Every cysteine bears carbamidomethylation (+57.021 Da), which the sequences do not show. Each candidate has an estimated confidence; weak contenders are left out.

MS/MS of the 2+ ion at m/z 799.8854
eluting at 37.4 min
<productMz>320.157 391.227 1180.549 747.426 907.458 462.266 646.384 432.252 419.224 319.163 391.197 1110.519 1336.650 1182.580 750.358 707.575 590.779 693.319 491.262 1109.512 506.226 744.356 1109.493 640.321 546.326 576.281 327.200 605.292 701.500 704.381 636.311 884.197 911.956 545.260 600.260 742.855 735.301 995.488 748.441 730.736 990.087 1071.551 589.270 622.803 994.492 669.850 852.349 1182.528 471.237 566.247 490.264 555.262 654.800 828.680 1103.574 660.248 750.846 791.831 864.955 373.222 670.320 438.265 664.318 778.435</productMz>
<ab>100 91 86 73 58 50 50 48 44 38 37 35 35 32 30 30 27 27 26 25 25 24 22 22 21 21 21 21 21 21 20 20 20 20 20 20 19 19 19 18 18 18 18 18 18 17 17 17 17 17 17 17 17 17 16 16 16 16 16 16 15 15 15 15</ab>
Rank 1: VYGVADSCTTLLSGR, probability 99%
Mods: only the fixed ones
Molecular formula: C67H111N19O24S
Bond coverage: 10 of 14
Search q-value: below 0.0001
Residues the ladder does not order: T10-L11, L12-R15
Explained peaks:
432.252: y(4)
646.384: y(6)
747.426: y(7)
907.458: y(8)
994.492: y(9)
1109.512: y(10)
555.262: y(10)++
1180.549: y(11)
590.779: y(11)++
640.321: y(12)++
1336.650: y(13)
750.358: y(14)++
320.157: b(3)
419.224: b(4)
490.264: b(5)
605.292: b(6)
852.349: b(8)
391.227: a(4)
462.266: a(5)
391.197: internal YGVA
995.488: y(9) iso1

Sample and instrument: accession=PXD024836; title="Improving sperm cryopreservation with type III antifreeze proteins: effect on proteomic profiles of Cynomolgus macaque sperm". Recorded for this sample: organism: Macaca fascicularis; material: sperm. Peptides were produced with trypsin as the protease. Instrument | timsTOF Pro.